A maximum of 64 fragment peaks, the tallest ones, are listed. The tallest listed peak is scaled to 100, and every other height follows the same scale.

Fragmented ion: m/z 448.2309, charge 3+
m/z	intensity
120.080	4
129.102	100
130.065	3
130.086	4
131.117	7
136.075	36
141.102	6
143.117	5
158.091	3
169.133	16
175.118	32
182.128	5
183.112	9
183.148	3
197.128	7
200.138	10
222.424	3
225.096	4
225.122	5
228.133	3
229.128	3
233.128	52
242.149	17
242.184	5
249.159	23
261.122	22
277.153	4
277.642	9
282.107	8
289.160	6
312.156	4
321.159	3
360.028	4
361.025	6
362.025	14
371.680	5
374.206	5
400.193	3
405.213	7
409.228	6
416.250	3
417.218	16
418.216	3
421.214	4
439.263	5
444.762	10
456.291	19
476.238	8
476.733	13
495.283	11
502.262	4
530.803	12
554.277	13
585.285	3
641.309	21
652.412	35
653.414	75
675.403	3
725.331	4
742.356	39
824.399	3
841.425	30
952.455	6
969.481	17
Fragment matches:
ion	m/z
y1 +R	175.118
y2 +N	289.160
y3 +Q	417.218
y4 +H	554.277
y4++	277.642
y5 +S	641.309
y5++	321.159
y6 +T	742.356
y6++	371.680
y7 +V	841.425
y7++	421.214
y8 +Q	969.481
b2 +PY	261.122
b3 +I	374.206
b4 +Q	502.262
y1-NH3	158.091
y3-NH3	400.193
y5-H2O++	312.156
y6-NH3	725.331
y7-NH3	824.399
y8-NH3	952.455
y8-H2O++	476.238
y8-NH3++	476.733
a2	233.128
int. QV-CO	200.138
int. SH	225.096
int. QV	228.133
int. IQ	242.149
int. YI-CO	249.159
int. YI	277.153
int. YIQ	405.213
imm(Y)	136.075
Proposed peptide: PYIQVTSHQNR
P(correct): 99%
Other possibilities: none in contention
Backbone bonds with an ion: 9 of 10
Cleavage: one end was not made by the enzyme

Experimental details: Sample organism: Mus musculus. Lysis in urea/thiourea/SDS buffer, DTT reduction, IAM alkylation, trypsin digestion; high-pH reversed-phase fractionation into five fractions; Ultimate 3000 nanoLC with Q Exactive HF data-dependent MS/MS. Conditions of this sample: material: male germ cells; fraction: fraction 5. Digested with trypsin. MS2 spectra: HCD, acquired on Q Exactive HF.